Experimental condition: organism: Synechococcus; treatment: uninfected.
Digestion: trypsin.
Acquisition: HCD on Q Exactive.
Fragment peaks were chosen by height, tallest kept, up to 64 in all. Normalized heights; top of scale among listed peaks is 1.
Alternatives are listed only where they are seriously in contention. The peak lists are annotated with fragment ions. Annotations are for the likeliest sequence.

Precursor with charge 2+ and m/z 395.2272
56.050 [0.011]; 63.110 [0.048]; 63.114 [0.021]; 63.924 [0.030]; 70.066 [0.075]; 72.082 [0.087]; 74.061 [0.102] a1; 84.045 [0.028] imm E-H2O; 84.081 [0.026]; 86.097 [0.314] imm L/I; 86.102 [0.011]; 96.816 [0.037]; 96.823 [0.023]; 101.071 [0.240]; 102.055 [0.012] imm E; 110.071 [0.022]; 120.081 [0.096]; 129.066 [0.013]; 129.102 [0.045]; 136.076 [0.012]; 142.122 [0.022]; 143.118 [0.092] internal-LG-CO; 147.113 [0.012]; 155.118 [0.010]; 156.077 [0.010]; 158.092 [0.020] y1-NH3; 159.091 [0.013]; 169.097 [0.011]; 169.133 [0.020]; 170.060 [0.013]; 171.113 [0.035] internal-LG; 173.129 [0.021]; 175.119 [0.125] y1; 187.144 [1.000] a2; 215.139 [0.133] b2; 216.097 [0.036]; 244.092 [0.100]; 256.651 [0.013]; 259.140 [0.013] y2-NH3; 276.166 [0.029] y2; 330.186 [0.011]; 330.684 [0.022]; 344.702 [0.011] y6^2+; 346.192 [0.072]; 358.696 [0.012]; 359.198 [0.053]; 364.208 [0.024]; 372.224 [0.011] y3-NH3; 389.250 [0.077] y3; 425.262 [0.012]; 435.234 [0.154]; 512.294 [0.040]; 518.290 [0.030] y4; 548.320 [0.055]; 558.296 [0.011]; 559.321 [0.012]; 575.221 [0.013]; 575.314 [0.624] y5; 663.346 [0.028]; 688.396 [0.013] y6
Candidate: TLGELTR
P(correct): 0.99
Could also be: none
Chemical formula: C33H60N10O12
Precursor mass error: +0.8 ppm
Explained intensity: 63%
Cleavages seen: 6 of 6
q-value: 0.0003